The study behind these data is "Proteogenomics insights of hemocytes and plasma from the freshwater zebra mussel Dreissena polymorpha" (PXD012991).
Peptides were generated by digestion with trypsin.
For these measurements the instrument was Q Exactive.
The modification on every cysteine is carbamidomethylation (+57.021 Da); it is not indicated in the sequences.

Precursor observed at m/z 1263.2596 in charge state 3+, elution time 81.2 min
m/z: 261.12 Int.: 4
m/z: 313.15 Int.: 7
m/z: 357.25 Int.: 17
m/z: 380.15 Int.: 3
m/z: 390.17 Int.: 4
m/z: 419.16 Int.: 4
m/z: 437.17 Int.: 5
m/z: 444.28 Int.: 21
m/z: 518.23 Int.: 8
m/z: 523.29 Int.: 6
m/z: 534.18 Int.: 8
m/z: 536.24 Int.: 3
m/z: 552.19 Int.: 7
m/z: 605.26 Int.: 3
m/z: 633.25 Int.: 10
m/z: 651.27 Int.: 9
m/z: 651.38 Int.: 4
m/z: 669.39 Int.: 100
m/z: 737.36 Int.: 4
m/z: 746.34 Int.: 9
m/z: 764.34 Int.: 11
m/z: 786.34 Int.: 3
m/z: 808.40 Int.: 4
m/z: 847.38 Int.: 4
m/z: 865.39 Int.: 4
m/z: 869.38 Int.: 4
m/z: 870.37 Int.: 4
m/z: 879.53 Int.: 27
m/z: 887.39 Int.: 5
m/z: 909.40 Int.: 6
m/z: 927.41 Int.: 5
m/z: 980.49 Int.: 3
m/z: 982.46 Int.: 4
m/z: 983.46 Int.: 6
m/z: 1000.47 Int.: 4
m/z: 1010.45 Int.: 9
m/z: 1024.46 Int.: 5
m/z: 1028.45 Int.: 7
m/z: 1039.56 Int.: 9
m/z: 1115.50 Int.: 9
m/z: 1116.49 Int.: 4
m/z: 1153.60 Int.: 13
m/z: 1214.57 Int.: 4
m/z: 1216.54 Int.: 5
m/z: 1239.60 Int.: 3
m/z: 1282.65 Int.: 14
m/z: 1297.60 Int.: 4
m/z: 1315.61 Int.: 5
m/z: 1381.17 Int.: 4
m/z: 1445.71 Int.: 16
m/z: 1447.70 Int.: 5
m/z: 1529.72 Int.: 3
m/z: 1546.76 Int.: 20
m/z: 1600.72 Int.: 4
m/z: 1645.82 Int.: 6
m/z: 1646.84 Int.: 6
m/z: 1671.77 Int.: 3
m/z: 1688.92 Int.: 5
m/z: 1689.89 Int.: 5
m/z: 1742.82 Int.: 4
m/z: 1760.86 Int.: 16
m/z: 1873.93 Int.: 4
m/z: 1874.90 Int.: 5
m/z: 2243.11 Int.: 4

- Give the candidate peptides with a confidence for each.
  DGTYDVLYTPYEQGPNTIDVTYENCPIPQSPIK
Estimated probability: 99%
Other contenders: none found

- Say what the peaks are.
  669.39 (y6); 879.53 (y8); 444.28 (y4); 1546.76 (y13); 357.25 (y3); 1445.71 (y12); 1760.86 (y15); 1282.65 (y11); 1153.60 (y10); 764.34 (b7); 633.25 (b6-H2O); 1010.45 (b9-H2O); 746.34 (b7-H2O); 651.27 (b6); 1039.56 (y9); 518.23 (int(PYEQ)); 534.18 (b5-H2O); 1028.45 (b9); 552.19 (b5); 313.15 (int(PNT)); 523.29 (int(PIPQS)); 1645.82 (y14); 909.40 (b8-H2O); 927.41 (b8); 651.38 (y6-H2O); 1873.93 (y16); 390.17 (int(PYE)); 261.12 (int(PY)); 2243.11 (y20); 419.16 (b4-H2O); 1742.82 (y15-H2O); 1529.72 (y13-NH3); 380.15 (int(TYD))

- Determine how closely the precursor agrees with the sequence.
  Against the calculated m/z of 1263.2610, the error is -1.1 ppm.

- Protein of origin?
  Uncharacterized protein (DPMN_118122, A0A9D4JN80), residues 2543 to 2575.